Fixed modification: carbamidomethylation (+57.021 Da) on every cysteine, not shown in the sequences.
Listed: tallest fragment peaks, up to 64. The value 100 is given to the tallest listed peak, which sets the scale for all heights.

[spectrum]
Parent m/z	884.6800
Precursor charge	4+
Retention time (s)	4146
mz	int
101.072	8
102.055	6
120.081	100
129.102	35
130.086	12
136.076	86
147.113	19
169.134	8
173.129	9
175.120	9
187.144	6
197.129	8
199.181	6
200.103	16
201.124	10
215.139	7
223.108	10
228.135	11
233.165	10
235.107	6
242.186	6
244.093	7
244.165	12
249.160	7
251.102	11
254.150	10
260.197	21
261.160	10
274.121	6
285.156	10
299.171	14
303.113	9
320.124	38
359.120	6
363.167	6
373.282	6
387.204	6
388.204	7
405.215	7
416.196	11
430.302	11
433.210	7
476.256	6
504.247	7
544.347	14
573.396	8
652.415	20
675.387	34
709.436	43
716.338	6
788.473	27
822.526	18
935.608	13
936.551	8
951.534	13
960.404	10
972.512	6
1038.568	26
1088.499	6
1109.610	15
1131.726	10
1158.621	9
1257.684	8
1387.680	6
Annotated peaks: imm Q = 101.072, imm E = 102.055, imm F = 120.081, y1-H2O = 129.102, y1-NH3 = 130.086, imm Y = 136.076, y1 = 147.113, int. SL-CO = 173.129, y3++ = 187.144, int. SL = 201.124, int. SY-CO = 223.108, int. FL-CO = 233.165, y2-H2O = 242.186, int. EN = 244.093, int. SY = 251.102, y2 = 260.197, int. FL = 261.160, int. NGI = 285.156, int. MNG = 303.113, b3 = 320.124, int. END = 359.120, y3 = 373.282, a4 = 405.215, int. IMNG = 416.196, y4 = 430.302, b4 = 433.210, b5 = 504.247, y5 = 544.347, y6 = 675.387, y7 = 788.473, y8 = 951.534, y9 = 1038.568, y10 = 1109.610, y12 = 1387.680
Match: GDFLASLENDIKPAFGTN[Deamidated]QEDYASYIMNGIIK
Posterior probability: 0.30
Not ruled out: GDFLASLEN[Deamidated]DIKPAFGTNQEDYASYIMNGIIK, probability 0.30; GDFLASLENDIKPAFGTNQ[Deamidated]EDYASYIMNGIIK, probability 0.20; GDFLASLENDIKPAFGTNQEDYASYIMNGIIK at M+1, probability 0.05
Taxon: Homo sapiens | Observed mass: 3534.691 Da
Probably mixed in: FSSAVGLVTIVECCPVLLGPPLLGR [z=3] - y1 = 175.120, b2 = 235.107, y6 = 652.415, y7 = 709.436, y8 = 822.526, y9 = 935.608, y11 = 1131.726

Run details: Biological source: Homo sapiens. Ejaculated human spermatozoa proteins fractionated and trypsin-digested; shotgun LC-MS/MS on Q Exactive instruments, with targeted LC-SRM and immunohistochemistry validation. Conditions of this sample: material: ejaculated spermatozoa. Peptides were produced with trypsin as the protease. Note that fragmentation was by HCD.